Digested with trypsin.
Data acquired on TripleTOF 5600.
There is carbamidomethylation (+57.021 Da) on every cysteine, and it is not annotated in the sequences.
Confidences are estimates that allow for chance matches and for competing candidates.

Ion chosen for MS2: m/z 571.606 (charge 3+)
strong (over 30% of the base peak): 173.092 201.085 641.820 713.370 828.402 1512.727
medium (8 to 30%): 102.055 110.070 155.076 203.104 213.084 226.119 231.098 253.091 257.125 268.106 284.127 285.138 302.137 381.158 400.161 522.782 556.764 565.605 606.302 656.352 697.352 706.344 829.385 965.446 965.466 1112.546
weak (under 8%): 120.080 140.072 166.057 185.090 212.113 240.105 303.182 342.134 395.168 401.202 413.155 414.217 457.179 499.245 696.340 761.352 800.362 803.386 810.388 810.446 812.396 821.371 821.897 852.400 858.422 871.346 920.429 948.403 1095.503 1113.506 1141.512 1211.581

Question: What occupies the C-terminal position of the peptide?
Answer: Arginine, R.

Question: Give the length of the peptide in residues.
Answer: A total of 15 residues.

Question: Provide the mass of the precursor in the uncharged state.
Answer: The value is 1711.796 Da, the product of (m/z − 1.00728) and 3.

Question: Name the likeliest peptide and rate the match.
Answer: AQ[+0.9840]TEAVFHDGPQQQR [confident]

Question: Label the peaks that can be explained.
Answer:
- 102.055: imm E
- 110.070: imm H
- 120.080: imm F
- 173.092: a2+
- 201.085: b2+
- 203.104: Q[+0.9840]T-CO internal
- 226.119: PQ internal
- 231.098: Q[+0.9840]T internal
- 257.125: QQ internal
- 284.127: b3-H2O+
- 285.138: FH internal
- 302.137: b3+
- 303.182: y2+
- 400.161: FHD internal
- 401.202: TEAV internal
- 414.217: y3-NH3+
- 556.764: y9++
- 565.605: p-H2O+++
- 606.302: y10++
- 641.820: y11++
- 656.352: y5+
- 696.340: y6-NH3+
- 706.344: y12++
- 713.370: y6+
- 810.388: y7-H2O+
- 821.371: y14++
- 828.402: y7+
- 965.446: y8+
- 1095.503: y9-NH3+
- 1211.581: y10+
- 1512.727: y13+

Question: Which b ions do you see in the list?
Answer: b2 and b3.

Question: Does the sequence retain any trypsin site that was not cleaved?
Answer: Missed sites: 0.

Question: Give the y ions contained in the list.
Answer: y2, y5, y6, y7, y8, y9, y10, y11, y12, y13 and y14.

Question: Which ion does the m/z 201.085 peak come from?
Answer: At m/z 201.085: b2+, corresponding to the first 2 residues (AQ), charge 1+.